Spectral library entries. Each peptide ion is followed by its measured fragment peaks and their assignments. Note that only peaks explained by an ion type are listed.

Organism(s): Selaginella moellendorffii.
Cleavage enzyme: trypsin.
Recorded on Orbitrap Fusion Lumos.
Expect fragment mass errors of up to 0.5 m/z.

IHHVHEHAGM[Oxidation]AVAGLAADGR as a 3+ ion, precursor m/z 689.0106
418.32	13	y4
481.53	20	b8++ or y15+++
489.32	20	y5
583.60	42	b10++
619.16	66	b11++
656.90	21	y14++
704.25	56	b13++
730.58	100	y8
789.21	45	b15++
829.59	13	y9
860.12	24	b17++
917.89	64	b18++
Estimated confidence: 99%

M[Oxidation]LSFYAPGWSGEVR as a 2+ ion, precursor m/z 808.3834
547.46	11	y5
658.52	12	b5
711.48	19	b6-H2O
729.58	31	b6
730.61	14	b6 M+1
799.79	35	precursor-H2O++
887.66	100	y8
888.67	51	y8 M+1
958.74	43	y9
1121.77	23	y10
1122.79	14	y10 M+1
1268.97	11	y11
1269.89	10	y11 M+1
1355.93	21	y12
1356.90	11	y12 M+1
Estimated confidence: 98%

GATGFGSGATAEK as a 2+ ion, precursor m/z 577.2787
347.36	3	y3
416.30	5	b5-H2O
434.36	9	b5
448.36	3	y4
491.42	2	b6
513.56	20	y11++
568.60	100	precursor-H2O++
663.49	5	y7
664.48	2	y7 M+1
688.51	2	b9-H2O
720.52	24	y8
721.52	9	y8 M+1
867.62	7	y9
868.69	2	y9 M+1
924.65	8	y10
925.72	3	y10 M+1
Estimated confidence: 99%

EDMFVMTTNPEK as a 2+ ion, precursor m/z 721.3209
373.25	11	y3
376.35	7	b3
487.42	13	y4
505.28	14	b4-H2O
523.35	8	b4
588.49	16	y5
594.40	4	a5
604.45	29	b5-H2O
605.44	7	b5-H2O M+1
689.48	50	y6
690.49	15	y6 M+1
735.42	7	b6-H2O
753.45	12	b6
820.60	100	y7
821.52	31	y7 M+1
854.60	7	b7
919.64	59	y8
920.66	17	y8 M+1
937.57	10	b8-H2O
955.68	7	b8
1051.69	7	b9-H2O
1066.78	18	y9
1067.90	7	y9 M+1
1069.68	7	b9
1197.77	6	y10
Estimated confidence: 99%